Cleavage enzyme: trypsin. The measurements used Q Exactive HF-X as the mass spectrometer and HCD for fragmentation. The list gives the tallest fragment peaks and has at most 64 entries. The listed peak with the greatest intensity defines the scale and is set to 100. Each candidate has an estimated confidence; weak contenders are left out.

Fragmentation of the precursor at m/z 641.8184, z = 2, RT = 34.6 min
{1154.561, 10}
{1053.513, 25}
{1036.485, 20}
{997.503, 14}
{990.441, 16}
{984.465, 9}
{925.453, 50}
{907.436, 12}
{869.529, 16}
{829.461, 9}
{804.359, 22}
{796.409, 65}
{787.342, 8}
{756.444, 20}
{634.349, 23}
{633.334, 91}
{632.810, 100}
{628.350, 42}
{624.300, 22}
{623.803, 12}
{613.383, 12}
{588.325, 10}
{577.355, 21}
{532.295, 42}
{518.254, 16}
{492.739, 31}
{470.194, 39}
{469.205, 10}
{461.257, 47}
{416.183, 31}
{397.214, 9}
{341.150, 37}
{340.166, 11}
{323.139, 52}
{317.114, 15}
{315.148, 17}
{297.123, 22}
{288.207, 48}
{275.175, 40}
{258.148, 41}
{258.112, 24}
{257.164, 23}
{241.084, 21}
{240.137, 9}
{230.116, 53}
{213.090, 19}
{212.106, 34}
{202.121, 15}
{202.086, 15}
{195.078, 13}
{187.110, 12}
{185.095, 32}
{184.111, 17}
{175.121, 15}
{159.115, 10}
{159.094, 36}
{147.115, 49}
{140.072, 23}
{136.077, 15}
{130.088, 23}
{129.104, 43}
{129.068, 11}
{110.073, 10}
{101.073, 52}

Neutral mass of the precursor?
1281.622 Da; that is (m/z − 1.00728) times 2.

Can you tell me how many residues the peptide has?
It has 10 residues.

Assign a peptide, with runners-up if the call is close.
QTQEYTAWQK [99%]

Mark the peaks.
101.073 (a1); 129.104 (y1-H2O); 130.088 (y1-NH3); 136.077 (imm. Y); 147.115 (y1); 159.094 (imm. W); 202.121 (a2); 212.106 (b2-H2O); 213.090 (b2-NH3); 230.116 (b2); 257.164 (y2-H2O); 258.112 (internal QE); 258.148 (y2-NH3); 275.175 (y2); 315.148 (internal WQ); 340.166 (b3-H2O); 341.150 (b3-NH3); 461.257 (y3); 469.205 (b4-H2O); 470.194 (b4-NH3); 518.254 (y8-H2O++); 532.295 (y4); 632.810 (parent-H2O++); 796.409 (y6); 804.359 (b7-H2O); 907.436 (y7-H2O); 925.453 (y7); 990.441 (b8-H2O); 1036.485 (y8-NH3); 1053.513 (y8); 1154.561 (y9)